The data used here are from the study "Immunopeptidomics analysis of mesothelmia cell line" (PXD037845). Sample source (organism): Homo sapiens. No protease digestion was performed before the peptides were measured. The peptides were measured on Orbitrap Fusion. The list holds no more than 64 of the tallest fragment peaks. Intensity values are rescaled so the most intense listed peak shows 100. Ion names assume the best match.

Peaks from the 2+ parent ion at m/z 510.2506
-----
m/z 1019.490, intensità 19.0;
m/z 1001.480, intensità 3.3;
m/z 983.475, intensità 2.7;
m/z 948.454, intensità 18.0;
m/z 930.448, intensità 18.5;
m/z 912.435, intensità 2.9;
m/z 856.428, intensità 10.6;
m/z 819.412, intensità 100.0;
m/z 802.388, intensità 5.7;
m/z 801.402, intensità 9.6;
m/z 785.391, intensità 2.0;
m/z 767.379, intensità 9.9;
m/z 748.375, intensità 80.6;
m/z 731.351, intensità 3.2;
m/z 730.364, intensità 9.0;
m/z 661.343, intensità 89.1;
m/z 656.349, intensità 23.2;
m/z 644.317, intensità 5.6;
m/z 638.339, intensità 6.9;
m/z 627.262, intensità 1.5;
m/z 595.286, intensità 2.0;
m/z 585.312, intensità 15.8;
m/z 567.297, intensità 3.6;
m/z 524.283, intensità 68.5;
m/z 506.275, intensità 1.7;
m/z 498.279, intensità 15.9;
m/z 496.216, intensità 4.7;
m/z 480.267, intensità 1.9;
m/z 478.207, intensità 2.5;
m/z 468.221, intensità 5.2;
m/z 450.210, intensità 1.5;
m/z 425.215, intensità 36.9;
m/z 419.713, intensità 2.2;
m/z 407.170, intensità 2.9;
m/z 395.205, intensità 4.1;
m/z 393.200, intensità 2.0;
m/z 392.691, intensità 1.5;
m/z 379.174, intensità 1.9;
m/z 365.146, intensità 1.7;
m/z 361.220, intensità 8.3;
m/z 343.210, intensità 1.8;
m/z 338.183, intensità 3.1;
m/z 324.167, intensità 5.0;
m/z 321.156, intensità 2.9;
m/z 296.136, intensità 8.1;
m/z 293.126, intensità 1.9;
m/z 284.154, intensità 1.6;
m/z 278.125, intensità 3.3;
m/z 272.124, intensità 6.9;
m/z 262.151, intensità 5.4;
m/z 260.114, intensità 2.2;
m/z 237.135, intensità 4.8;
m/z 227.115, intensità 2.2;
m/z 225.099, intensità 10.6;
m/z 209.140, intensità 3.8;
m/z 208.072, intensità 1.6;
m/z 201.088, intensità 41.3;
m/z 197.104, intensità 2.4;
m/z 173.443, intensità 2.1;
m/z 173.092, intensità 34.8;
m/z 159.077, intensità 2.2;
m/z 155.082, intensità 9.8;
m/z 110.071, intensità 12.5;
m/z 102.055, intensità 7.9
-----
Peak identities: 338.18 -> y(2) +RY, 425.22 -> y(3) +S, 524.28 -> y(4) +V, 661.34 -> y(5) +H, 748.38 -> y(6) +S, 819.41 -> y(7) +A, 948.45 -> y(8) +E, 201.09 -> b(2) +AE, 272.12 -> b(3) +A, 496.22 -> b(5) +SH, 595.29 -> b(6) +V, 419.71 -> b(8)++ +SR, 321.16 -> y(2)-NH3, 506.28 -> y(4)-H2O, 644.32 -> y(5)-NH3, 730.36 -> y(6)-H2O, 731.35 -> y(6)-NH3, 801.40 -> y(7)-H2O, 802.39 -> y(7)-NH3, 930.45 -> y(8)-H2O, 478.21 -> b(5)-H2O, 173.09 -> a(2), 468.22 -> a(5), 1019.49 -> precursor, 159.08 -> internal-AS, 197.10 -> internal-SH-CO, 209.14 -> internal-HV-CO, 225.10 -> internal-SH, 237.14 -> internal-HV, 278.13 -> internal-ASH-H2O, 296.14 -> internal-ASH, 324.17 -> internal-SHV, 343.21 -> internal-VSR, 395.21 -> internal-ASHV, 480.27 -> internal-HVSR, 102.06 -> imm E, 110.07 -> imm H
Candidate: AEASHVSRY - 99%
Molecular formula: C43H66N14O15
Share of listed intensity explained: 82%
Cleavages seen: 8 of 8
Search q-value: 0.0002
Protein match: Ankyrin repeat and LEM domain-containing protein 2 (ANKLE2, Q86XL3)
Residues: 501-509